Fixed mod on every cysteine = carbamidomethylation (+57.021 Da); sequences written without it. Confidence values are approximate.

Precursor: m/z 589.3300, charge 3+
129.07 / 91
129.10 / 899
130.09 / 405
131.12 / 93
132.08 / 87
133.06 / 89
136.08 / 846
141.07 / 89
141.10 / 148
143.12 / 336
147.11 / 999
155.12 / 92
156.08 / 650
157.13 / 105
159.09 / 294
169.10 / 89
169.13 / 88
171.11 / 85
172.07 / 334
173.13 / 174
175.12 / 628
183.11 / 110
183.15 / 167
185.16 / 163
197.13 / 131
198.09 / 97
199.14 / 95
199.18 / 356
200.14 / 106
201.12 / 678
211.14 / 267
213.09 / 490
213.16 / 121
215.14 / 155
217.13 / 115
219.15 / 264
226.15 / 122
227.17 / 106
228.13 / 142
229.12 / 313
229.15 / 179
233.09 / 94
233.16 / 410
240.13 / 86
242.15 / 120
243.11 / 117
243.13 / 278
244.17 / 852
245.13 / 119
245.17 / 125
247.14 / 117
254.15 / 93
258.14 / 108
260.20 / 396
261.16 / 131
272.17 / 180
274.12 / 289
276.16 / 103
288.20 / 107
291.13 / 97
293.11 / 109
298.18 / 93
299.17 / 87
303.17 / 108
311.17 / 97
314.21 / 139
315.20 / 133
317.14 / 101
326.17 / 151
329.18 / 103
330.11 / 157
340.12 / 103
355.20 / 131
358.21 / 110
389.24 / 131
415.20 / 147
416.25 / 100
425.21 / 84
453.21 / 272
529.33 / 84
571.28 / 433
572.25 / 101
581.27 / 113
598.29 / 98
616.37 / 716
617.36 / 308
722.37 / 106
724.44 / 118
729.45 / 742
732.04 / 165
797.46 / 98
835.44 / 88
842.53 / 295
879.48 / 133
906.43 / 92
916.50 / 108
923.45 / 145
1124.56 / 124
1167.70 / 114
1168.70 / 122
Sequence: GNAGGIQPDLLISLTAPK via the M+1 peak
Certainty: 0.80
Runners-up: GNAGGIQ(deam)PDLLISLTAPK, probability 0.05
Source protein: NAD(P)H-hydrate epimerase (NAXE, Q8NCW5)
Residues: 228-245
Protein's organism: Homo sapiens
Precursor neutral mass: 1764.968 Da (M+1 peak)
Fragment ions, taking the likeliest candidate: {"147.11": "y(1)+", "244.17": "y(2)+", "315.20": "y(3)+", "416.25": "y(4)+", "529.33": "y(5)+", "616.37": "y(6)+", "729.45": "y(7)+", "842.53": "y(8)+", "1167.70": "y(11)+", "797.46": "y(16)++", "172.07": "b(2)+", "243.11": "b(3)+", "598.29": "b(7)+", "923.45": "b(10)+", "129.10": "y(1)-H2O+", "130.09": "y(1)-NH3+", "226.15": "y(2)-H2O+", "298.18": "y(3)-NH3+", "724.44": "y(14)-H2O++", "340.12": "b(5)-NH3+", "453.21": "b(6)-NH3+", "581.27": "b(7)-NH3+", "906.43": "b(10)-NH3+", "228.13": "internal-GGI", "299.17": "internal-GIQ", "314.21": "internal-LIS", "326.17": "internal-PDL", "1168.70": "y(11)+ M+1"}

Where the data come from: The biological material was derived from Homo sapiens. Recorded for this sample: strain: OVISE; material: cultured cells; genotype: ARID1A mutant with tet-inducible wild-type ARID1A; treatment: doxycycline (ARID1A induction); dose: 1 µg/ml; time: 96 h; medium: RPMI 1640 with 10% fetal calf serum. Enzyme: trypsin. Fragmented using HCD.